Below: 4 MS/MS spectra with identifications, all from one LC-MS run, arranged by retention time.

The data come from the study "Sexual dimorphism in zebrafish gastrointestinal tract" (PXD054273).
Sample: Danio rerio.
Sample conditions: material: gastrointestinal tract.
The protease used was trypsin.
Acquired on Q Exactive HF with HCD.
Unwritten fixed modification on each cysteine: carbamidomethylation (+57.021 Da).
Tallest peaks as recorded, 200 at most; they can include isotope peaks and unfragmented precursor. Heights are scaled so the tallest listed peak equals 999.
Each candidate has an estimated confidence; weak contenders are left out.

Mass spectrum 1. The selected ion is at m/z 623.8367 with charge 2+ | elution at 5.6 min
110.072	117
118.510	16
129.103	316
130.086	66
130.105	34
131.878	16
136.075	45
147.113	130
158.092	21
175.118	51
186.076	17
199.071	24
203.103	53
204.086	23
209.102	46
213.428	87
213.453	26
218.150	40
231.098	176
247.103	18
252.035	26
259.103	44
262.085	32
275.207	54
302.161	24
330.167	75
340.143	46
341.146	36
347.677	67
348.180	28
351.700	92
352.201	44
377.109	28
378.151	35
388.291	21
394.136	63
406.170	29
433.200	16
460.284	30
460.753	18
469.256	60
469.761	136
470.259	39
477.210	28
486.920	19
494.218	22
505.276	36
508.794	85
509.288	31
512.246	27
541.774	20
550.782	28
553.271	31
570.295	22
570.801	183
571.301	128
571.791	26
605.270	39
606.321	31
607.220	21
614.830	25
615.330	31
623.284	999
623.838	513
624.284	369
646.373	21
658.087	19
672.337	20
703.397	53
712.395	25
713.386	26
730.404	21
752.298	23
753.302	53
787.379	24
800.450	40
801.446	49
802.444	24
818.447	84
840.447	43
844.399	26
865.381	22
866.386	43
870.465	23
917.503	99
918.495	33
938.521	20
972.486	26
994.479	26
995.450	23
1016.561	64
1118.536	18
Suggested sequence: TEVVDKDGQKK (prob. 0.99)
Theoretical neutral mass: 1245.6565 Da
Precursor mass error: +1.9 ppm
Bond coverage: 8 of 10
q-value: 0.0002
Taxon: Danio rerio
Order not shown by the fragments: T1-E2, K6-D7
Peaks accounted for: 147.113 -> y1, 275.207 -> y2, 460.284 -> y4, 703.397 -> y6, 818.447 -> y7, 917.503 -> y8, 1016.561 -> y9, 508.794 -> y9^2, 231.098 -> b2, 330.167 -> b3, 787.379 -> b7, 844.399 -> b8, 550.782 -> b10^2, 129.103 -> y1-H2O, 130.086 -> y1-NH3, 541.774 -> b10-H2O^2, 203.103 -> a2, 614.830 -> parent-H2O^2, 615.330 -> parent-NH3^2, 623.838 -> parent^2, 130.105 -> y1-H2O 13C

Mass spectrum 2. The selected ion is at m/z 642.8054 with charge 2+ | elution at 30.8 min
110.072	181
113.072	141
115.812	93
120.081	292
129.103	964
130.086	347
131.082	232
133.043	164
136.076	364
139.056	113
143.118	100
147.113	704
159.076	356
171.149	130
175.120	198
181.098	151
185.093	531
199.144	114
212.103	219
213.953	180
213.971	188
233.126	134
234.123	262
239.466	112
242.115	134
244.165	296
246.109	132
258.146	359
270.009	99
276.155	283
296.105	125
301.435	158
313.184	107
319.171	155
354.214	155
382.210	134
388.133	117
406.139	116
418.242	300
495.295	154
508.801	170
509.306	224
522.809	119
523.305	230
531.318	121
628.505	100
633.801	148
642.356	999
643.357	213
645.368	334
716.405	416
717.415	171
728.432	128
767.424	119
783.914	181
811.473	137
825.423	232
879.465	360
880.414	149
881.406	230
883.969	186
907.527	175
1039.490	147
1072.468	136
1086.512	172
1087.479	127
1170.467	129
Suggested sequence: TGSCYANIVSGR (prob. 0.99)
Theoretical neutral mass: 1283.5928 Da
Precursor mass error: +2.7 ppm
Bond coverage: 9 of 11
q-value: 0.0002
Taxon: Danio rerio
Order not shown by the fragments: T1-G2, S10-G11
Peaks accounted for: 175.120 -> y1, 319.171 -> y3, 418.242 -> y4, 531.318 -> y5, 645.368 -> y6, 716.405 -> y7, 879.465 -> y8, 1039.490 -> y9, 159.076 -> b2, 246.109 -> b3, 406.139 -> b4, 388.133 -> b4-H2O, 131.082 -> a2, 633.801 -> parent-H2O^2, 133.043 -> immonium C(cam), 136.076 -> immonium Y

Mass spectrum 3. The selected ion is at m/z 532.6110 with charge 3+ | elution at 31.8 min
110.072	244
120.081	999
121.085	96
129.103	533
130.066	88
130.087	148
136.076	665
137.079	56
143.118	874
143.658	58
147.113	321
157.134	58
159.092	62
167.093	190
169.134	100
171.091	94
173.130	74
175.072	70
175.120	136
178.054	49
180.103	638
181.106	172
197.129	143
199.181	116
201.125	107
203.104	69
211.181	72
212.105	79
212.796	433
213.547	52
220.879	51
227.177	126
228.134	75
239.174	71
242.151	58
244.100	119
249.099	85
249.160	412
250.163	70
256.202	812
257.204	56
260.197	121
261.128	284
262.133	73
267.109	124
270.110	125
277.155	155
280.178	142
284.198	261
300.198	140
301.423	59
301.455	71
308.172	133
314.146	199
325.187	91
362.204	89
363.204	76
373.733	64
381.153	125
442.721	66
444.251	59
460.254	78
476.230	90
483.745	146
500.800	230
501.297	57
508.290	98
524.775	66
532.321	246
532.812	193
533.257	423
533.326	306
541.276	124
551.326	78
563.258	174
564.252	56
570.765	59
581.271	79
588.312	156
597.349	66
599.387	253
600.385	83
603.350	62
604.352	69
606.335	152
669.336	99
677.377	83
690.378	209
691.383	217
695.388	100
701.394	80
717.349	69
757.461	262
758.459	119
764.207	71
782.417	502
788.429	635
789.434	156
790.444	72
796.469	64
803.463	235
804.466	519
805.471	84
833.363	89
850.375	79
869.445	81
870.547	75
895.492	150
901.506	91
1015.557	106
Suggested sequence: EHNISPGDFPNLKK (prob. 0.90)
Theoretical neutral mass: 1594.8104 Da
Precursor mass error: +0.5 ppm
Bond coverage: 6 of 13
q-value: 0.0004
Taxon: Danio rerio
Order not shown by the fragments: E1-H2, I4-S5, P6-D8, P10-K13
Peaks accounted for: 147.113 -> y1, 599.387 -> y5, 300.198 -> y5^2, 373.733 -> y6^2, 1015.557 -> y9, 508.290 -> y9^2, 267.109 -> b2, 381.153 -> b3, 581.271 -> b5, 850.375 -> b8, 129.103 -> y1-H2O, 130.087 -> y1-NH3, 249.099 -> b2-H2O, 476.230 -> b4-H2O, 563.258 -> b5-H2O, 564.252 -> b5-NH3, 110.072 -> immonium H, 120.081 -> immonium F, 121.085 -> immonium F 13C, 600.385 -> y5 13C
Another precursor seems to contribute: LM[+15.9949]LSAAVSAGK/2 at m/z 532.29, with 261.128 -> b2, 362.204 -> y4, 603.350 -> y7, 690.378 -> y8, 803.463 -> y9

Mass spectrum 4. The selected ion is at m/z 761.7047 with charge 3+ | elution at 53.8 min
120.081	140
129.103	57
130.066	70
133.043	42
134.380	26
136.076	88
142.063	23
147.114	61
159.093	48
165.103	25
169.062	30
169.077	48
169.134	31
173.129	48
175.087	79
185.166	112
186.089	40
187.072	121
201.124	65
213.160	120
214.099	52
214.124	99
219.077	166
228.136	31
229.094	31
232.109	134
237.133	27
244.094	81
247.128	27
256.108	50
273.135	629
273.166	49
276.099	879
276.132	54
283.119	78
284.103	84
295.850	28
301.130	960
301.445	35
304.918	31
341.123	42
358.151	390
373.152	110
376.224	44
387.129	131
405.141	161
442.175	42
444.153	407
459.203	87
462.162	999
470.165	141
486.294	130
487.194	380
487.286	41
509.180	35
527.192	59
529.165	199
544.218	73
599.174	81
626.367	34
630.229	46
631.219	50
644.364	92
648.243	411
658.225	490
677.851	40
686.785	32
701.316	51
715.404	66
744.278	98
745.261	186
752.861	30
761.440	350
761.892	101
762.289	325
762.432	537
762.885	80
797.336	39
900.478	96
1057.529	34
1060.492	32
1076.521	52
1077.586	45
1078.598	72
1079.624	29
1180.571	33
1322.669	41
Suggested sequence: VIYPTESTGQFCGQAGTPLEK (prob. 0.90)
Theoretical neutral mass: 2282.0889 Da
Precursor mass error: +1.5 ppm
Bond coverage: 8 of 20
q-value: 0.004
Taxon: Danio rerio
Order not shown by the fragments: V1-I2, P4-Q10, F11-C12, G13-Q14, G16-T17, P18-E20
Peaks accounted for: 147.114 -> y1, 486.294 -> y4, 644.364 -> y6, 715.404 -> y7, 900.478 -> y9, 213.160 -> b2, 376.224 -> b3, 1076.521 -> b10, 129.103 -> y1-H2O, 130.066 -> y2-NH3^2, 185.166 -> a2, 120.081 -> immonium F, 133.043 -> immonium C(cam), 136.076 -> immonium Y